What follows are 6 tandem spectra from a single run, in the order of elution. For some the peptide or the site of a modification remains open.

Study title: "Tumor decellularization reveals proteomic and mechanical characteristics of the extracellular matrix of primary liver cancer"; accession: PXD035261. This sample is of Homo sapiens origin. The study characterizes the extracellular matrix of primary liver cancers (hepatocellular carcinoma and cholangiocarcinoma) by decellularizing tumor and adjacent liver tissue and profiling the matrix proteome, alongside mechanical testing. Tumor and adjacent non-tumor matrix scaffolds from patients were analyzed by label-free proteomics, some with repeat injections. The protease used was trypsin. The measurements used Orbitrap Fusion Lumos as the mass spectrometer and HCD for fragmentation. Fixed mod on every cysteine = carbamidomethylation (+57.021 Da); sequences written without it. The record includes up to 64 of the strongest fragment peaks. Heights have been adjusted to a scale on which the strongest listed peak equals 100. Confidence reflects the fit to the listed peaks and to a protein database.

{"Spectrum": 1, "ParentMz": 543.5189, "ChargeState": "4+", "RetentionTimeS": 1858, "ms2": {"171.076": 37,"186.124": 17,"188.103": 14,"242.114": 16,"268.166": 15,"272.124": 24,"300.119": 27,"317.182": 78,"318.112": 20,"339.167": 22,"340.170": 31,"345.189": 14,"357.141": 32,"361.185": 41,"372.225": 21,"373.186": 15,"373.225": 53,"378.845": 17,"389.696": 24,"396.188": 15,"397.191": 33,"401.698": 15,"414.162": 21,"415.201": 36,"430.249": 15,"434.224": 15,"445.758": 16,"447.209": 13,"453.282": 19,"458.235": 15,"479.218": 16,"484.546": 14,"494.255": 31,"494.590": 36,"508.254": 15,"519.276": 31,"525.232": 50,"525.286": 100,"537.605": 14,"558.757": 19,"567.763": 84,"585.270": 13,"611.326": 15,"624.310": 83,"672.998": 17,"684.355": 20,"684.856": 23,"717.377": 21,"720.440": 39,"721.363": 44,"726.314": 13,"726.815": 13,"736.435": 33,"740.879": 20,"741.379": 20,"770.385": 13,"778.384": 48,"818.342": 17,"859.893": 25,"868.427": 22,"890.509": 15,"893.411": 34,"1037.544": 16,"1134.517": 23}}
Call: GPLGKPGLP(ox)GM(ox)P(ox)GADGPP(ox)GHP(ox)GK
ID confidence: 70%
Precursor neutral mass: 2170.046 Da
Identified fragments:
m/z 171.076: int P(ox)G
m/z 186.124: y2-H2O
m/z 242.114: int P(ox)GA
m/z 268.166: b3
m/z 317.182: y3
m/z 318.112: int P(ox)GM(ox)
m/z 357.141: int P(ox)GAD
m/z 361.185: y7²⁺
m/z 378.845: y12³⁺
m/z 389.696: y8²⁺
m/z 414.162: int P(ox)GADG
m/z 445.758: b10²⁺
m/z 447.209: y9²⁺
m/z 453.282: b5
m/z 484.546: y15³⁺
m/z 519.276: b11²⁺
m/z 558.757: y12-H2O²⁺
m/z 567.763: y12²⁺
m/z 585.270: int PGLP(ox)GM(ox)
m/z 624.310: y6
m/z 672.998: y21³⁺
m/z 720.440: b8
m/z 721.363: y7
m/z 726.314: y15²⁺
m/z 726.815: y15²⁺+i
m/z 778.384: y8
m/z 859.893: y18²⁺
m/z 890.509: b10
m/z 893.411: y9
m/z 1037.544: b11
m/z 1134.517: y12

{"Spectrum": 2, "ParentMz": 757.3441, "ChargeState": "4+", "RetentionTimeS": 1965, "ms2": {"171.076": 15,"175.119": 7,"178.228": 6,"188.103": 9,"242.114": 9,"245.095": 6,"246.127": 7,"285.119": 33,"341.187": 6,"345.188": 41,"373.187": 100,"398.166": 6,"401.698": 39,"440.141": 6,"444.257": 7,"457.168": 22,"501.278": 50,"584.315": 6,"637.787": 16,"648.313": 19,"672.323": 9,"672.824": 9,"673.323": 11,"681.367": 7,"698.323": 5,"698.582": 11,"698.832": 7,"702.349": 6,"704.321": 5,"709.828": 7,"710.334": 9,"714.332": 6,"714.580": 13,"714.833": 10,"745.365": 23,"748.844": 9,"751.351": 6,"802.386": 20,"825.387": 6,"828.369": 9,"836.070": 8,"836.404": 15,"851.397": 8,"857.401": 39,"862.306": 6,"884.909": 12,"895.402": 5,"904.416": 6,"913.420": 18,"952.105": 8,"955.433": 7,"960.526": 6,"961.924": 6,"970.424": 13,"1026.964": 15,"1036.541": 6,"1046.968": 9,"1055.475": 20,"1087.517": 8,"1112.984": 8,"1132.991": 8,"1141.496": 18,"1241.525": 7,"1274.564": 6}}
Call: GDP(ox)GNP(ox)GQDSQERGPKGETGDLGPM(ox)GVP(ox)GR
ID confidence: 35%
Precursor neutral mass: 3025.347 Da
Identified fragments:
m/z 171.076: int P(ox)G
m/z 175.119: y1
m/z 245.095: int PM(ox)
m/z 285.119: int P(ox)GN
m/z 341.187: y7-CH4SO²⁺
m/z 345.188: y3
m/z 373.187: y7²⁺
m/z 398.166: int P(ox)GNP(ox)
m/z 401.698: y8²⁺
m/z 440.141: b5-NH3
m/z 444.257: y4
m/z 457.168: b5
m/z 501.278: y5
m/z 584.315: y6-CH4SO
m/z 648.313: y6
m/z 681.367: y7-CH4SO
m/z 714.332: y28⁴⁺
m/z 714.580: y28⁴⁺+i
m/z 714.833: y28⁴⁺+2i
m/z 745.365: y7
m/z 802.386: y8
m/z 857.401: y25³⁺
m/z 952.105: y28³⁺
m/z 970.424: b19²⁺
m/z 1087.517: y11
m/z 1112.984: b22²⁺
m/z 1132.991: b23-NH3²⁺
m/z 1141.496: b23²⁺

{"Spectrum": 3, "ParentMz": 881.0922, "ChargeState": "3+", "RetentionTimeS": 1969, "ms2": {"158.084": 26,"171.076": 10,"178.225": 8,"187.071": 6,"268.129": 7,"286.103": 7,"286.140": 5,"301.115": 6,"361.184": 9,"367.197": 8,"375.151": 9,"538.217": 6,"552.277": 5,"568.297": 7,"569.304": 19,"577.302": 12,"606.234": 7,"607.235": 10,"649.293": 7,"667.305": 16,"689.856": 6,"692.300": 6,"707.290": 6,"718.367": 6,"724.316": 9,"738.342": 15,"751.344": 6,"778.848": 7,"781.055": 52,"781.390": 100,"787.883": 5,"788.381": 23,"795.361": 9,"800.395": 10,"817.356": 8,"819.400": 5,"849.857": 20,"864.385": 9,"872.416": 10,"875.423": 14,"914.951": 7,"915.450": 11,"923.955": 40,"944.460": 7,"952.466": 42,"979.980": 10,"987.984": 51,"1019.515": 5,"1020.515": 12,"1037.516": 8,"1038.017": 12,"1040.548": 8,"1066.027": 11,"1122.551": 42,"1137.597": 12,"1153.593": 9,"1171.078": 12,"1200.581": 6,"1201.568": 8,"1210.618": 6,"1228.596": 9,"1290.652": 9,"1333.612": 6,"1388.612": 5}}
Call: GEGGPP(ox)GVAGPP(ox)GGSGPAGP(ox)P(ox)GPQGVKGER
ID confidence: 30%
Other contenders: GEGGPP(ox)GVAGPP(ox)GGSGP(ox)AGPP(ox)GPQGVKGER (prob. 5%)
Localization is not certain.
Precursor neutral mass: 2640.255 Da
Identified fragments for the first candidate:
m/z 171.076: int P(ox)G
m/z 187.071: b2
m/z 268.129: int GPP(ox)
m/z 301.115: b4
m/z 361.184: y3
m/z 367.197: int PP(ox)GV
m/z 552.277: int P(ox)GPQGV
m/z 568.297: y11-H2O²⁺
m/z 577.302: y11²⁺
m/z 649.293: b8-H2O
m/z 667.305: b8
m/z 689.856: y14²⁺
m/z 718.367: y15²⁺
m/z 738.342: b9
m/z 781.390: y17-H2O²⁺
m/z 795.361: b10
m/z 875.423: y19²⁺
m/z 914.951: y20-H2O²⁺
m/z 915.450: y20-NH3²⁺
m/z 923.955: y20²⁺
m/z 952.466: y21²⁺
m/z 987.984: y22²⁺
m/z 1037.516: y23²⁺
m/z 1038.017: y23²⁺+i
m/z 1040.548: y10
m/z 1066.027: y24²⁺
m/z 1122.551: y25²⁺
m/z 1153.593: y11
m/z 1171.078: y26²⁺
m/z 1210.618: y12

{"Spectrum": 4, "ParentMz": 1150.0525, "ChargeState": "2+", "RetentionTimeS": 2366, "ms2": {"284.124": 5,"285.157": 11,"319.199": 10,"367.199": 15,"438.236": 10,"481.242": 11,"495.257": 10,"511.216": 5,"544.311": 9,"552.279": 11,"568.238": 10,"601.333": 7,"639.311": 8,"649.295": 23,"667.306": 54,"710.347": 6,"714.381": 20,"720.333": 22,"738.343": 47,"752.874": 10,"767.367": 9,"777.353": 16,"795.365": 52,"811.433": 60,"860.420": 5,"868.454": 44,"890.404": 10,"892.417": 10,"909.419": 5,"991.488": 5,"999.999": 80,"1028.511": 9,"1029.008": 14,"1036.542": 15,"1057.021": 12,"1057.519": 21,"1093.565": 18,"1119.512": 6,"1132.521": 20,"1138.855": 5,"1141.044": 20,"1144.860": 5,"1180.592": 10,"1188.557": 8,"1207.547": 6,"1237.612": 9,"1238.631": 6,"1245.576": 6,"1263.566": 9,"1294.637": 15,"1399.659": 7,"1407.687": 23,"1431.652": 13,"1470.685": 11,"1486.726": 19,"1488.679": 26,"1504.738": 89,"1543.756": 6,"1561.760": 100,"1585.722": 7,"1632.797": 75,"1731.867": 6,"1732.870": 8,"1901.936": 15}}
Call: GEGGPP(ox)GVAGPP(ox)GGSGPAGPP(ox)GP(ox)QGVK
ID confidence: 75%
Precursor neutral mass: 2298.090 Da
Identified fragments:
m/z 284.124: int P(ox)GP(ox)
m/z 285.157: int QGV
m/z 367.199: int PP(ox)GV
m/z 438.236: int PP(ox)GVA
m/z 495.257: int PP(ox)GVAG
m/z 511.216: b6
m/z 544.311: y5
m/z 568.238: b7
m/z 601.333: y6
m/z 639.311: y15-NH3²⁺
m/z 649.295: b8-H2O
m/z 667.306: b8
m/z 710.347: a9
m/z 714.381: y7
m/z 720.333: b9-H2O
m/z 738.343: b9
m/z 752.874: y17²⁺
m/z 767.367: a10
m/z 777.353: b10-H2O
m/z 795.365: b10
m/z 811.433: y8
m/z 868.454: y9
m/z 892.417: b11
m/z 991.488: y23-NH3²⁺
m/z 999.999: y23²⁺
m/z 1028.511: y24²⁺
m/z 1029.008: y24²⁺+i
m/z 1036.542: y11
m/z 1057.021: y25²⁺
m/z 1057.519: y25²⁺+i
m/z 1093.565: y12
m/z 1119.512: b14
m/z 1141.044: p-H2O²⁺
m/z 1180.592: y13
m/z 1237.612: y14
m/z 1263.566: b16
m/z 1294.637: y15
m/z 1407.687: y16
m/z 1431.652: b18
m/z 1486.726: y17-H2O
m/z 1488.679: b19
m/z 1504.738: y17
m/z 1543.756: y18-H2O
m/z 1561.760: y18
m/z 1585.722: b20
m/z 1632.797: y19
m/z 1731.867: y20
m/z 1732.870: y20+i
m/z 1901.936: y22

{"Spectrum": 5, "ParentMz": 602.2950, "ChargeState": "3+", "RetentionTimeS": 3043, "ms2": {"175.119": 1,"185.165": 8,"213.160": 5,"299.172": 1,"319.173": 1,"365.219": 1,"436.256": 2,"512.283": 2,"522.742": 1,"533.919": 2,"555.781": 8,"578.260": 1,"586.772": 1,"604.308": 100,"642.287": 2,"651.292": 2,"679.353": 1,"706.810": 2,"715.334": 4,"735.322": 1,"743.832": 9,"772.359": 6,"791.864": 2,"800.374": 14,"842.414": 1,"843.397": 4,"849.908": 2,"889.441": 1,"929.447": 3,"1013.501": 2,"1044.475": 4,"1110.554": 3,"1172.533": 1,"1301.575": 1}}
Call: no reliable match
Precursor neutral mass: 1803.863 Da

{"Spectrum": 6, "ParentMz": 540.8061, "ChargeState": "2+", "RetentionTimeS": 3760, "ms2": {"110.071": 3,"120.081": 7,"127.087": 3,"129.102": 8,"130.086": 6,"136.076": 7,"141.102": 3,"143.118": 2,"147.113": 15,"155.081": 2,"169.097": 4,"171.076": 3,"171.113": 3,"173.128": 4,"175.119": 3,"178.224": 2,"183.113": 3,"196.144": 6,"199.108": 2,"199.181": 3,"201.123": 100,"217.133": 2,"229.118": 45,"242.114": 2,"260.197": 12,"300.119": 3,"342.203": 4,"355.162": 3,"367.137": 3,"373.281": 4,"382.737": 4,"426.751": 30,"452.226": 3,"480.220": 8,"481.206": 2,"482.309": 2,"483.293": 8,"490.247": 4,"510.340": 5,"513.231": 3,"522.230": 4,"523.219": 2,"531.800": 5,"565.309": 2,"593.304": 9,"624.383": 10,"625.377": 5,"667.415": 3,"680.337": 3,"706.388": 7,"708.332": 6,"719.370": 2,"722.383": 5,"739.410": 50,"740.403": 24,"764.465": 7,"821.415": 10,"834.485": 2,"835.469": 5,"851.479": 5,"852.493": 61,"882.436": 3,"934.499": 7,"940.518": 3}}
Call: DLLN(deam)NHILK
ID confidence: 55%
Other contenders: DLLNN(deam)HILK (prob. 45%)
Localization is not certain.
Precursor neutral mass: 1079.598 Da
Identified fragments for the first candidate:
m/z 110.071: imm H
m/z 129.102: y1-H2O
m/z 130.086: y1-NH3
m/z 147.113: y1
m/z 201.123: a2
m/z 229.118: b2
m/z 260.197: y2
m/z 342.203: b3
m/z 367.137: int N(deam)NH
m/z 373.281: y3
m/z 426.751: y7²⁺
m/z 480.220: int LN(deam)NH
m/z 483.293: y8²⁺
m/z 510.340: y4
m/z 531.800: p-H2O²⁺
m/z 624.383: y5
m/z 680.337: a6
m/z 708.332: b6
m/z 722.383: y6-NH3
m/z 739.410: y6
m/z 821.415: b7
m/z 835.469: y7-NH3
m/z 852.493: y7
m/z 934.499: b8